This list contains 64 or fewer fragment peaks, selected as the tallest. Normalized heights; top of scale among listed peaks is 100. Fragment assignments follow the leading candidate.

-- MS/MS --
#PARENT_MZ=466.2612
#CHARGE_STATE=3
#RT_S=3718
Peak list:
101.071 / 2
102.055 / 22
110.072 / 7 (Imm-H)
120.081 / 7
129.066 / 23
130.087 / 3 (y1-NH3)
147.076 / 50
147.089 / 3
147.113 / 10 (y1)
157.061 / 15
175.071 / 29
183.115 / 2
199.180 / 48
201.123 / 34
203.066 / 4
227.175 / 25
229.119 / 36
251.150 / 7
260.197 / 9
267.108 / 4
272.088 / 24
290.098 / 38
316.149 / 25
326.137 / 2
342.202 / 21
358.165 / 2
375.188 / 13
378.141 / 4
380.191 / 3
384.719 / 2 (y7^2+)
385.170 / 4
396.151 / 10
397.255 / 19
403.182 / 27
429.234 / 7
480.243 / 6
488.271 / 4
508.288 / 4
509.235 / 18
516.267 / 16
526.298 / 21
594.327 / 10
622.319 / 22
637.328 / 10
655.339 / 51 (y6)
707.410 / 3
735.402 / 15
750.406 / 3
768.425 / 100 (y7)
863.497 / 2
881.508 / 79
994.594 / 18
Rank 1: TKVNWLAHNVSK
Estimated probability: 0.35
Precursor neutral mass: 1395.762 Da

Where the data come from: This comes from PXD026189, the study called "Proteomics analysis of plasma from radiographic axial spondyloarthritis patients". Species of origin: Homo sapiens. Sample conditions: material: depleted plasma; treatment: adalimumab; clinical group: axial spondyloarthritis, non-responder. Protein cleavage by trypsin. Mass spectrometer: Q Exactive HF.